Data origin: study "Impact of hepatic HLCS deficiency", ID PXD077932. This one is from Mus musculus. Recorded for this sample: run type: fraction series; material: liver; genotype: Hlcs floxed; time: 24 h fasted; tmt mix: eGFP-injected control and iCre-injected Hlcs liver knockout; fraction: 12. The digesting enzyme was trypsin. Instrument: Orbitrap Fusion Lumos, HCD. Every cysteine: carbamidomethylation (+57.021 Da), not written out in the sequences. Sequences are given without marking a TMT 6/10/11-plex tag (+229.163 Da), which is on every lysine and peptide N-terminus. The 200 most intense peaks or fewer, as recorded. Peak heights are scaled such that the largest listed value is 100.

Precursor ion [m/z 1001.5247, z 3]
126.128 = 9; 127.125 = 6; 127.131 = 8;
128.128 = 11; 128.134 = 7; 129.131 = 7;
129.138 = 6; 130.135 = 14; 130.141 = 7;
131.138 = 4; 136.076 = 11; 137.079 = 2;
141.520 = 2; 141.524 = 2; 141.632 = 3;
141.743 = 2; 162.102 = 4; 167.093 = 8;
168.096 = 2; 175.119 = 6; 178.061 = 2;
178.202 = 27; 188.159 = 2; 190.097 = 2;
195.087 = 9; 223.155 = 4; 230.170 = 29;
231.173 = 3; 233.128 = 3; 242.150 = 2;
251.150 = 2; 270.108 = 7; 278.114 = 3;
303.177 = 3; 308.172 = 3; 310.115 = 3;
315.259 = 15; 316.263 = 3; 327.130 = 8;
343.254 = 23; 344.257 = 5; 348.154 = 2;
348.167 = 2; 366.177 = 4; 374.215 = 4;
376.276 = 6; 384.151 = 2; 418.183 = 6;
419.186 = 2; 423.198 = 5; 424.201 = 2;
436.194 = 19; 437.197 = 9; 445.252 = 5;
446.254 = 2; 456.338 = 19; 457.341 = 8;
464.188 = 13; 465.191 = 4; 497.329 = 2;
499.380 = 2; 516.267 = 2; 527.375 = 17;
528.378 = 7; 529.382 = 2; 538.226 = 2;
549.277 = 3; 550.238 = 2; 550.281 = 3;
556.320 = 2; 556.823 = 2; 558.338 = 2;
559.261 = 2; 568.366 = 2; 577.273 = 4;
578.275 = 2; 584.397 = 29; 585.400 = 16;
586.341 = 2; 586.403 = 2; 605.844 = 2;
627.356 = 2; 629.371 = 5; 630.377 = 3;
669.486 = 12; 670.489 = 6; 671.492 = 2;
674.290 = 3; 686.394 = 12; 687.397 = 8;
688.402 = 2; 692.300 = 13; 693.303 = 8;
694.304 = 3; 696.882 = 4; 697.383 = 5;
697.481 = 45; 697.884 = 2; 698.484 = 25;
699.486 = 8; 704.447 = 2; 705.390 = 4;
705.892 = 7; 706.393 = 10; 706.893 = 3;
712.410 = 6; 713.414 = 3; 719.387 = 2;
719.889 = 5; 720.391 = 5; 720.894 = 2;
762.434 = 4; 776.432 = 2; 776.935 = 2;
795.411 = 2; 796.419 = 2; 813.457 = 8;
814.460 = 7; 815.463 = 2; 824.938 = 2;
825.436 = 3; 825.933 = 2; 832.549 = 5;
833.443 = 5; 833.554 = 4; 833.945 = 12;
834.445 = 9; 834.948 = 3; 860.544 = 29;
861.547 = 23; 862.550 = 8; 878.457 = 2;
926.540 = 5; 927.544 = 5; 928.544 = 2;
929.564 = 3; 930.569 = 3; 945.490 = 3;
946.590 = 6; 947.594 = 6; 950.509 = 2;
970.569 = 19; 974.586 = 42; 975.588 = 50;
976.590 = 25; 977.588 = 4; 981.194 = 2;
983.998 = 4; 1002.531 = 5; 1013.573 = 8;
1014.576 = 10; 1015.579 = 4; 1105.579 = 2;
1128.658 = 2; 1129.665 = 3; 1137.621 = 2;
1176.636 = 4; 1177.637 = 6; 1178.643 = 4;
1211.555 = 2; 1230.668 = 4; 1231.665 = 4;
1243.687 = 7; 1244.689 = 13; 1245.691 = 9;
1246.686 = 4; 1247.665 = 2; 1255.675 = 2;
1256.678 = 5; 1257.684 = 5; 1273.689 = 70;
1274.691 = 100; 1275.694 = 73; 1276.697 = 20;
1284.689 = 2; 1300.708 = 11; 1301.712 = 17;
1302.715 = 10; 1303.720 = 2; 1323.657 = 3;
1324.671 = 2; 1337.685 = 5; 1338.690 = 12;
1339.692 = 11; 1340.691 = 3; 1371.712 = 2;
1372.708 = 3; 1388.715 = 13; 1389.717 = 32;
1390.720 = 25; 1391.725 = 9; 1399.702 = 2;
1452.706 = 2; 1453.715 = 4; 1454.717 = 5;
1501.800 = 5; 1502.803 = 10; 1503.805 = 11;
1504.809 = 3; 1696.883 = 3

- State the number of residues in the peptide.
  Number of residues: 27.

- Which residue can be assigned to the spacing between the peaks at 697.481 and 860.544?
  A difference of 163.063 is observed; it matches tyrosine (Y), residue mass 163.063.

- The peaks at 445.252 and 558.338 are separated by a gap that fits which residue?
  The spacing comes out at 113.086. That corresponds to leucine or isoleucine (L/I), residue mass 113.084.

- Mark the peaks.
  175.119: y1 +R, 303.177: y3 +GA, 374.215: y4 +A, 445.252: y5 +A, 558.338: y6 +L, 629.371: y7 +A, 1337.685: y13, 1452.706: y14 +D, 343.254: b1 +I, 456.338: b2 +L, 527.375: b3 +A, 584.397: b4 +G, 697.481: b5 +L, 860.544: b6 +Y, 974.586: b7 +N, 1128.658: b9 +PG, 1243.687: b10 +D, 1300.708: b11 +G, 719.387: b12^2 +H, 833.443: b14^2 +ID, 712.410: y8-CH4SO, 813.457: y9-CH4SO, 926.540: y10-CH4SO, 1013.573: y11-CH4SO, 1176.636: y12-CH4SO, 1273.689: y13-CH4SO, 1388.715: y14-CH4SO, 1501.800: y15-CH4SO, 1105.579: b19-NH3^2, 315.259: a1, 499.380: a3, 669.486: a5, 832.549: a6, 946.590: a7, 242.150: int LAG, 270.108: int PGD, 308.172: int GHI, 310.115: int DGH, 327.130: int PGDG, 348.154: int PYS, 366.177: int HID, 384.151: int NPGD, 423.198: int DGHI, 464.188: int PGDGH, 577.273: int PGDGHI, 136.076: immonium Y, 230.170: intact tag, 126.128: reporter ion, 127.125: reporter ion, 127.131: reporter ion, 128.128: reporter ion, 128.134: reporter ion, 129.131: reporter ion, 129.138: reporter ion, 130.135: reporter ion, 130.141: reporter ion, 131.138: reporter ion, 137.079: immonium Y+i, 231.173: intact tag+i, 316.263: a1+i, 344.257: b1+i, 424.201: int DGHI+i, 446.254: y5+i, 457.341: b2+i, 465.191: int PGDGH+i, 528.378: b3+i, 529.382: b3+2i, 578.275: int PGDGHI+i, 585.400: b4+i, 586.403: b4+2i, 630.377: y7+i, 670.489: a5+i, 671.492: a5+2i, 698.484: b5+i, 699.486: b5+2i, 713.414: y8-CH4SO+i, 814.460: y9-CH4SO+i, 815.463: y9-CH4SO+2i, 833.554: a6+i, 861.547: b6+i, 862.550: b6+2i, 927.544: y10-CH4SO+i, 928.544: y10-CH4SO+2i, 947.594: a7+i, 975.588: b7+i, 976.590: b7+2i, 977.588: b7+3i, 1014.576: y11-CH4SO+i, 1015.579: y11-CH4SO+2i, 1129.665: b9+i, 1274.691: y13-CH4SO+i, 1275.694: y13-CH4SO+2i, 1276.697: y13-CH4SO+3i, 1301.712: b11+i, 1302.715: b11+2i, 1303.720: b11+3i

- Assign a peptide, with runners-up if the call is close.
  ILAGLYNPGDGHIDPYSLTM(ox)ALAAGAR, almost certain

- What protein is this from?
  Dimethylglycine dehydrogenase, mitochondrial (Dmgdh, Q9DBT9), residues 174 to 200.

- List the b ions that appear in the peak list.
  b1, b2, b3, b4, b5, b6, b7, b9, b10, b11, b12 and b14.

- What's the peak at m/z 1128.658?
  m/z 1128.658 corresponds to b9, i.e. the first 9 residues (ILAGLYNPG), charge 1+.

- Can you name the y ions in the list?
  y1, y3, y4, y5, y6, y7, y13 and y14.